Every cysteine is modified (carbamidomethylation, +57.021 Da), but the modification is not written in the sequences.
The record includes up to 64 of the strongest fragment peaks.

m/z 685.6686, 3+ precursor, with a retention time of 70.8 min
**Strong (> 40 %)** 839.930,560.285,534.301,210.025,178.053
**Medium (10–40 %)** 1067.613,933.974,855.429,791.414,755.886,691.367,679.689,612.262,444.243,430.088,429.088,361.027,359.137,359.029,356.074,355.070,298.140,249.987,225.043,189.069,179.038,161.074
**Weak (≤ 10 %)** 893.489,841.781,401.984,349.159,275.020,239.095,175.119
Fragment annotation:
ion	m/z
a2	161.074
y1	175.119
b2	189.069
internal-PAE	298.140
b4-H2O	359.137
y10²⁺	534.301
internal-PAEAQD	612.262
y13²⁺	691.367
y14²⁺	755.886
y15²⁺	791.414
y16²⁺	839.930
y18²⁺	933.974
y10	1067.613
Peptide matches:
* GMSTPAEAQDPSLTSPPGRR (90%)
PTMs: none | Theoretical neutral mass: 2053.9851 Da | Bond coverage: 7 of 19 | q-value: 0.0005 | Precursor neutral mass: 2053.984 Da | Order not shown by the fragments: G1-M2, S3-T4, A8-D10, P11-R19

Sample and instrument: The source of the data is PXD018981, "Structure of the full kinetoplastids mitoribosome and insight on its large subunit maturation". Species in the dataset: Leishmania tarentolae and Trypanosoma cruzi cruzi. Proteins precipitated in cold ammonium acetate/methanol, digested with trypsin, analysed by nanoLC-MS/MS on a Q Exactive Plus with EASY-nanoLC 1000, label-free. Digested with trypsin.